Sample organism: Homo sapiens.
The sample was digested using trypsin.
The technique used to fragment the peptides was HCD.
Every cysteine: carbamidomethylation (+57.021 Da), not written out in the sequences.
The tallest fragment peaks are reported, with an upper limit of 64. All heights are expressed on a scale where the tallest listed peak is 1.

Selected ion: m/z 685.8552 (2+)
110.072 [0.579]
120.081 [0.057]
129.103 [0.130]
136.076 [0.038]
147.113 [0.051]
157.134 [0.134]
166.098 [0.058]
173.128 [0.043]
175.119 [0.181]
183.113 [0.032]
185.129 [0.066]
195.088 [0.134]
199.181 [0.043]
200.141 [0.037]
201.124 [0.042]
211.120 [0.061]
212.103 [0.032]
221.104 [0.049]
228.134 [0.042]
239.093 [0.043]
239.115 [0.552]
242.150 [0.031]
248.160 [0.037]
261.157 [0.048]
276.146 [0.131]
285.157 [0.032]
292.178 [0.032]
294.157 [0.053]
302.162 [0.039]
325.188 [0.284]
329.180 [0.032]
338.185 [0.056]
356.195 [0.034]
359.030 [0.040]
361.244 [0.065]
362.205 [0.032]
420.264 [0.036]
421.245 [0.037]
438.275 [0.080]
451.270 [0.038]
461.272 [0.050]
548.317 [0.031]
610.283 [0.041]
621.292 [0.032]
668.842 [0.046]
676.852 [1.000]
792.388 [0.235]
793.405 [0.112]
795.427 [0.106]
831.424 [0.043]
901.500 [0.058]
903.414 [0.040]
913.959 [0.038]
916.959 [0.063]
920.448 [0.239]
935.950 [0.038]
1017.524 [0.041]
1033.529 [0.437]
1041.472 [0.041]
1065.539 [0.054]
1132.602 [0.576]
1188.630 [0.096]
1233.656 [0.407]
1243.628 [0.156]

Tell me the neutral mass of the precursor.
1369.696 Da = 2 × (m/z − 1.00728).

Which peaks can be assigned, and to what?
175.119  y1
792.388  y6
920.448  y7
1033.529  y8
1132.602  y9
1233.656  y10
239.115  b2
338.185  b3
451.270  b4
903.414  y7-NH3
221.104  b2-H2O
211.120  a2
676.852  precursor-H2O²⁺
173.128  TV-CO internal
183.113  TV-H2O internal
201.124  TV internal
242.150  LQ internal
356.195  LQN internal
110.072  imm. H

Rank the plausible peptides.
HTVLQNMMQLR - 99%

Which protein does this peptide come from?
Leucine-rich repeat-containing protein 49 (LRRC49, Q8IUZ0), residues 289 to 299.